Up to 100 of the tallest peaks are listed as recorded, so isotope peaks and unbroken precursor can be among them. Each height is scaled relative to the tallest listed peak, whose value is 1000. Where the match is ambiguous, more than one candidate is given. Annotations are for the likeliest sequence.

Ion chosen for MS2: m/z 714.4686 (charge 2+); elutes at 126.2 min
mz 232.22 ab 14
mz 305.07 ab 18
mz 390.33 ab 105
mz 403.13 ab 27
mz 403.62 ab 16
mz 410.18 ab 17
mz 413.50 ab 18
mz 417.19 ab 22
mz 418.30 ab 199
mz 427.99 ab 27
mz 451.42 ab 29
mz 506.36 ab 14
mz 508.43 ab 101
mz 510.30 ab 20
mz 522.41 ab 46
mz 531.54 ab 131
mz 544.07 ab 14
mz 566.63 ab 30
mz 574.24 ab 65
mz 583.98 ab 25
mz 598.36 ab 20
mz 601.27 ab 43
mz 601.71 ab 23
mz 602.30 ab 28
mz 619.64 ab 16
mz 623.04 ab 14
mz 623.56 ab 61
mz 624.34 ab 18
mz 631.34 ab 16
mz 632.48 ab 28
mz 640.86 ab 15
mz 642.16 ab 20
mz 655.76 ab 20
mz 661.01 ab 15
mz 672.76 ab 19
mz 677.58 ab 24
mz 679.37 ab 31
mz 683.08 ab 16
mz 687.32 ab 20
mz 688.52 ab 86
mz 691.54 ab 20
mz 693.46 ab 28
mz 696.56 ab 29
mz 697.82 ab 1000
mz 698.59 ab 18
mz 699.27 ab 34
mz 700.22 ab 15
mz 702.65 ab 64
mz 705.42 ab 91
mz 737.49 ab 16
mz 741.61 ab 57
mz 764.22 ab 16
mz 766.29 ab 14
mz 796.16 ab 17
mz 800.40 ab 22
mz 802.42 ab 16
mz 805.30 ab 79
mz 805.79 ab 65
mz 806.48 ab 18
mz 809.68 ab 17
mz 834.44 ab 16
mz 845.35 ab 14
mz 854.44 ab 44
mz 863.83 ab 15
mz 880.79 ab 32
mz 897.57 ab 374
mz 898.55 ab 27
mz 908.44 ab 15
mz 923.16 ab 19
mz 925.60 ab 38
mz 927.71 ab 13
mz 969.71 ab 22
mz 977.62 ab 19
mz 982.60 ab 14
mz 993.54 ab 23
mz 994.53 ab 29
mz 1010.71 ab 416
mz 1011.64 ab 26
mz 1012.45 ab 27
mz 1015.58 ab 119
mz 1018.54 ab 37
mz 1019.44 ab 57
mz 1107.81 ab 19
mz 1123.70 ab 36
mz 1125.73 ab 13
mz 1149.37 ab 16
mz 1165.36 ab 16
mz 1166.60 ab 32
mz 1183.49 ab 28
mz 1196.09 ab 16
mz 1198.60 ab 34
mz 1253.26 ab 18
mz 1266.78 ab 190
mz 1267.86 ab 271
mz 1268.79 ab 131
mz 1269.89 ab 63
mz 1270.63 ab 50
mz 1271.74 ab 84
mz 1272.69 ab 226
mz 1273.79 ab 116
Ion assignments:
y8: 897.57
y9 +L: 1010.71
b1 +[TMTpro]-I: 418.30
b2 +L: 531.54
b4 +PL: 741.61
b6 +LA: 925.60
a1: 390.33
prec-H2O^2+: 705.42
y8 M+1: 898.55
y9 M+1: 1011.64
Putative peptide: [TMTpro]-ILPLLASLQR 99%
Mods: a TMTpro tag on the N-terminus
Chemical formula: C60[13C]7H119N15[15N]2O16
Precursor mass error: +2.1 ppm
Bond coverage: 4 of 9
Order not fixed by the main ion series: P3-L4, L5-A6, S7-R10

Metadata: The sample derives from Mus musculus. The sample: material: retina; mixed conditions: nine mouse strains at 4, 12 and 18 months, both sexes, plus pooled carrier channel. Proteolytic enzyme: trypsin. How were the spectra acquired? On Orbitrap Eclipse, using CID. Fragments were measured at unit resolution, so match them within 0.5 m/z.